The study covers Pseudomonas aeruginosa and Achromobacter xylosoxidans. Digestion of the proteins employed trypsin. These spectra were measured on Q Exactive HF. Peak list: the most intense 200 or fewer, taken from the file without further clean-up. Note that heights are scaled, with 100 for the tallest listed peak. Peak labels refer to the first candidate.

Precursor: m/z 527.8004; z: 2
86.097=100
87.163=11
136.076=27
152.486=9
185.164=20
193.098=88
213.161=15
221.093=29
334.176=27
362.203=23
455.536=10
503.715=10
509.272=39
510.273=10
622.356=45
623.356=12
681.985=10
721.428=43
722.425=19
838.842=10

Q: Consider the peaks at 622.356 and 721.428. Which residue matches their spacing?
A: They sit 99.072 apart, and that matches valine (V) (residue mass 99.068).

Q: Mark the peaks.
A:
y4	362.203
y5 +F	509.272
y6 +I	622.356
y7 +V	721.428
b2 +GY	221.093
b3 +I	334.176
a2	193.098
internal IV-CO	185.164
internal IV	213.161
immonium L/I	86.097
immonium Y	136.076
y5 isotope	510.273
y6 isotope	623.356
y7 isotope	722.425

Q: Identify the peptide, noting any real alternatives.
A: GYIVIFGTGK
Conf.: very strong

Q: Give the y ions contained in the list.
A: y4, y5, y6 and y7.